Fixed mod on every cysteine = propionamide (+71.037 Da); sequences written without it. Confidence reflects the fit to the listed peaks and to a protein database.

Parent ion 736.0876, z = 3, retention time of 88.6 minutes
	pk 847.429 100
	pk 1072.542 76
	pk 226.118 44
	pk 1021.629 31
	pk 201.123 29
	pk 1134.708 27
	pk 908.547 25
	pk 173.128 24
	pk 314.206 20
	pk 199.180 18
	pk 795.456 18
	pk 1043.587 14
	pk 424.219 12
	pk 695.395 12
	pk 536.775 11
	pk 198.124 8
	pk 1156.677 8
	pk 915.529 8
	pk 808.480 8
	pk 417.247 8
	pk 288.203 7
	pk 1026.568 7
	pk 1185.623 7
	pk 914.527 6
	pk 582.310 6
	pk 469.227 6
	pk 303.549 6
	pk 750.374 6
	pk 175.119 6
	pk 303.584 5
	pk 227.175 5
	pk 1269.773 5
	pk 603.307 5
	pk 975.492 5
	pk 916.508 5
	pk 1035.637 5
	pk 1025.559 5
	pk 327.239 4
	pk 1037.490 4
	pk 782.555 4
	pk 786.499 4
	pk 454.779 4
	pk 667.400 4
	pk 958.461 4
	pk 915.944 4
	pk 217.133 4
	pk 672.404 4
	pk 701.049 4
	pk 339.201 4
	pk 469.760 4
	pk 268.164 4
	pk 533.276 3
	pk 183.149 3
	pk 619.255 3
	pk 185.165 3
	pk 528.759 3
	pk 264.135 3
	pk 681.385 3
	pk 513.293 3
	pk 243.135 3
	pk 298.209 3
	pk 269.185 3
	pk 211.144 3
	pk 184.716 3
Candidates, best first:
1) KVVPELELLLPQPFADEIR [near certain, 99%]
Modified residues: none
Elemental formula: C103H168N24O29
Monoisotopic mass: 2205.2409 Da
Share of listed intensity explained: 68%
Backbone bonds with an ion: 12 of 18
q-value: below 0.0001
Protein: N-acylethanolamine-hydrolyzing acid amidase (NAAA, A6QPL8)
Residues: 82-100
Taxon: Bos taurus
Precursor neutral mass: 2205.241 Da
Order not shown by the fragments: K1-V3, P4-E7, A15-D16
Fragment assignments:
| m/z | ion |
|---|---|
| 847.429 | y7 |
| 1072.542 | y9 |
| 226.118 | int(PQ) |
| 1021.629 | b9 |
| 1134.708 | b10 |
| 908.547 | b8 |
| 199.180 | int(LL-28) |
| 795.456 | b7 |
| 424.219 | y7^2+ |
| 695.395 | int(PELELL) |
| 536.775 | y9^2+ |
| 198.124 | int(PQ-28) |
| 417.247 | y3 |
| 288.203 | y2 |
| 1185.623 | y10 |
| 582.310 | int(PELEL) |
| 469.227 | int(PELE) |
| 750.374 | y6 |
| 175.119 | y1 |
| 227.175 | int(LL) |
| 603.307 | y5 |
| 975.492 | y8 |
| 327.239 | b3 |
| 454.779 | b8^2+ |
| 958.461 | y8-17 |
| 339.201 | int(LPQ) |
| 268.164 | b5-18^2+ |
| 243.135 | int(EL) |
| 211.144 | b2-17 |

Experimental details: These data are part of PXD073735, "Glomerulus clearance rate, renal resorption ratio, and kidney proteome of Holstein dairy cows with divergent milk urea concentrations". Biological source: Bos taurus. Conditions of this sample: strain: German Holstein; material: kidney cortex and medulla; medium: total mixed ration, 15% crude protein. Digestion: trypsin. Mass spectrometer: Q Exactive HF.